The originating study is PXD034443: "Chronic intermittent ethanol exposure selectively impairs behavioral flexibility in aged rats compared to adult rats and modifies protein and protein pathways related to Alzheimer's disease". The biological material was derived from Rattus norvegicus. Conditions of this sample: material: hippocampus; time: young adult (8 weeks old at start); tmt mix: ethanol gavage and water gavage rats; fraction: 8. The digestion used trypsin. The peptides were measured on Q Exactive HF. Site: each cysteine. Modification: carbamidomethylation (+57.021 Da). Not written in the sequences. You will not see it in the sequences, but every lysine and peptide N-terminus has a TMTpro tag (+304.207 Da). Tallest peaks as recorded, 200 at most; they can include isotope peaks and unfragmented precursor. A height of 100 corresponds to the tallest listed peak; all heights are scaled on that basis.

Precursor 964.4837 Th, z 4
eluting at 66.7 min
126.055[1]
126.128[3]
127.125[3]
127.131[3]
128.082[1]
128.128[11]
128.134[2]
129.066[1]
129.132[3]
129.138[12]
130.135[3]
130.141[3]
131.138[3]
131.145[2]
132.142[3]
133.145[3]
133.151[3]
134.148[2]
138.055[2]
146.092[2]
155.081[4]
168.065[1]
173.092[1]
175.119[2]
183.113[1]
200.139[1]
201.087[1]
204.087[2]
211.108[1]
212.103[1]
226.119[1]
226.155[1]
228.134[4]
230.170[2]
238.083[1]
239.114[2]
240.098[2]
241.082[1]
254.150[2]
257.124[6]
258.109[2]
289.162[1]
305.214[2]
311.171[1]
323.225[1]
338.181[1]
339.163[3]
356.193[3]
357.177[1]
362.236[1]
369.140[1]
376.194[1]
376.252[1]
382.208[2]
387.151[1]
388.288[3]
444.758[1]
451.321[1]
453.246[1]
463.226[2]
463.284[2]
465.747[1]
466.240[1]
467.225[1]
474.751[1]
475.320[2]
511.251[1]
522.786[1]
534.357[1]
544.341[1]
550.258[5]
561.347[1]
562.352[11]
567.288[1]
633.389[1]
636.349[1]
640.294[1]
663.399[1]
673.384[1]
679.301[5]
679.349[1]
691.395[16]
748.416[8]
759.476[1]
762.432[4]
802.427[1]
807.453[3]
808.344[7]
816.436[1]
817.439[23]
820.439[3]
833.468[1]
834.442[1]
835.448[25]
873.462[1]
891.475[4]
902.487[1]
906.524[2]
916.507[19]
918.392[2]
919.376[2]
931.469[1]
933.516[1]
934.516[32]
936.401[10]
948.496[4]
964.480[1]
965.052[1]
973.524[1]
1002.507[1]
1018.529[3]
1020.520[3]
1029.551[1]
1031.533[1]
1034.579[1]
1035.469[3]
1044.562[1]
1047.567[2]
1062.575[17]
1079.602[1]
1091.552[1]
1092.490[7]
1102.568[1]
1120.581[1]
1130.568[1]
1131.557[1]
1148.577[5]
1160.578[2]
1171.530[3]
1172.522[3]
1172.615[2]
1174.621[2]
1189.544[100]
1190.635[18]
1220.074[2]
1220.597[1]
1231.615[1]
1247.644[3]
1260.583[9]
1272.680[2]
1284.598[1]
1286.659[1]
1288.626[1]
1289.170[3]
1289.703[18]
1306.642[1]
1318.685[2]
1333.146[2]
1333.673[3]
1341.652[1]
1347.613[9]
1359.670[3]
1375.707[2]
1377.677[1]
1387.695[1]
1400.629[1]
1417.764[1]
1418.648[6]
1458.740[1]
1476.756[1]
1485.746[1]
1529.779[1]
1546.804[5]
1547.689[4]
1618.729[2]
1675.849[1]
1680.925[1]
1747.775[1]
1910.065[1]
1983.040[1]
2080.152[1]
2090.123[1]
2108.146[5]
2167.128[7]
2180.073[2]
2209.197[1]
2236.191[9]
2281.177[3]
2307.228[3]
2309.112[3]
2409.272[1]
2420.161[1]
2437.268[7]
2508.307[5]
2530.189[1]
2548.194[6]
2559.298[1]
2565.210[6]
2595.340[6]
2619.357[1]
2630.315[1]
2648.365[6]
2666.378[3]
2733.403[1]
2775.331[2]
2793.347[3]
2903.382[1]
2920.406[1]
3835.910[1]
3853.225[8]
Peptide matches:
#1 GTVEGSVQQVQEEKEAEASAPGVQEESSSNR 0.99
PTMs: only the fixed ones; Elemental formula: C146[13C]14H262N42[15N]4O63; Theoretical neutral mass: 3853.9063 Da; Mass error: -0.2 ppm; Intensity explained: 79%; Species: Rattus norvegicus; Precursor neutral mass: 3853.906 Da; Order taken from the database: none
Interpreted peaks:
175.12 y1
289.16 y2
376.19 y3
463.23 y4
550.26 y5
679.30 y6
808.34 y7
936.40 y8
1035.47 y9
1092.49 y10
1189.54 y11
1260.58 y12
1347.61 y13
1418.65 y14
1547.69 y15
1618.73 y16
1747.78 y17
2180.07 y18
2309.11 y19
1333.15 y22^2+
2793.35 y23
1131.56 y29^3+
362.24 b1
463.28 b2
562.35 b3
691.40 b4
748.42 b5
835.45 b6
934.52 b7
1062.58 b8
1190.64 b9
1289.70 b10
1417.76 b11
1546.80 b12
1675.85 b13
2108.15 b14
2437.27 b17
2508.31 b18
2595.34 b19
2666.38 b20
918.39 y8-H2O
919.38 y8-NH3
1171.53 y11-H2O
1172.52 y11-NH3
1400.63 y14-H2O
2420.16 y20-H2O
2548.19 y21-H2O
2775.33 y23-H2O
2903.38 y24-H2O
544.34 b3-H2O
673.38 b4-H2O
817.44 b6-H2O
916.51 b7-H2O
1044.56 b8-H2O
1172.62 b9-H2O
1272.68 b10-NH3
1529.78 b12-NH3
2090.12 b14-H2O
1289.17 b19-H2O^2+
2648.37 b20-H2O
534.36 a3
663.40 a4
807.45 a6
906.52 a7
1034.58 a8
2080.15 a14
2409.27 a17
964.48 parent^4+
155.08 internal PG
173.09 internal EA-CO
200.14 internal VQ-CO
201.09 internal EA
226.12 internal APG
228.13 internal VQ
240.10 internal QE-H2O
254.15 internal PGV
257.12 internal QQ
258.11 internal QE
356.19 internal VQQ
357.18 internal VQE
369.14 internal QEE-H2O
382.21 internal PGVQ
387.15 internal QEE
511.25 internal PGVQE
633.39 internal KEA
640.29 internal PGVQEE
762.43 internal EKEA
820.44 internal EEKE
305.21 cleaved tag
126.13 reporter ion
127.13 reporter ion
127.13 reporter ion
128.13 reporter ion
128.13 reporter ion
129.13 reporter ion
129.14 reporter ion
130.14 reporter ion
130.14 reporter ion
131.14 reporter ion
131.15 reporter ion
132.14 reporter ion
133.15 reporter ion
133.15 reporter ion
134.15 reporter ion